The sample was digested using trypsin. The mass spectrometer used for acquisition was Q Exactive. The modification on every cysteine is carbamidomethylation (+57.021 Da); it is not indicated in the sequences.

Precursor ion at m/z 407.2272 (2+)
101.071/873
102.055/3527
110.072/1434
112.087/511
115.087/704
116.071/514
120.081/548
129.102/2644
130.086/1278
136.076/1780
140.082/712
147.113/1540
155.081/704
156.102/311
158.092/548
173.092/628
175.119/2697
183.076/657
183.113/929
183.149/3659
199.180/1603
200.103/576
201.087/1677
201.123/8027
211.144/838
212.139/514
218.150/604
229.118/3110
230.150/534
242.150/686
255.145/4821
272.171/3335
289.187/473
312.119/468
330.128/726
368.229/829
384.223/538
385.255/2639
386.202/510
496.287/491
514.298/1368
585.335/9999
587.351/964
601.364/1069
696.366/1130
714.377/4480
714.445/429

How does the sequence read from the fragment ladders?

Precursor (2+) at m/z 407.2272: neutral mass 812.440 Da.

Take water plus a proton (19.018) as the start and read the y series from the C-terminus:
y1 175.119: +156.101 = R
y2 272.171: +97.052 = P
y3 385.255: +113.084 = L/I
y4 514.298: +129.043 = E
y5 585.335: +71.037 = A
y6 714.377: +129.042 = E
MH+ exceeds the last y ion by 99.07, corresponding to V

For the matched peptide, VEAELPR, the calculated mass is 812.439 Da. Telling L from I takes more than these masses.

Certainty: confident
Explained peaks: 102.055 = immonium E, 112.087 = immonium R-NH3, 158.092 = y_1-NH3, 173.092 = internal EA-CO, 175.119 = y_1, 183.076 = internal EA-H2O, 183.149 = internal LP-CO, 201.087 = internal EA, 201.123 = a_2, 211.144 = internal LP, 229.118 = b_2, 255.145 = y_2-NH3, 272.171 = y_2, 312.119 = internal EAE-H2O, 330.128 = internal EAE, 368.229 = y_3-NH3, 385.255 = y_3, 496.287 = y_4-H2O, 514.298 = y_4, 585.335 = y_5, 696.366 = y_6-H2O, 714.377 = y_6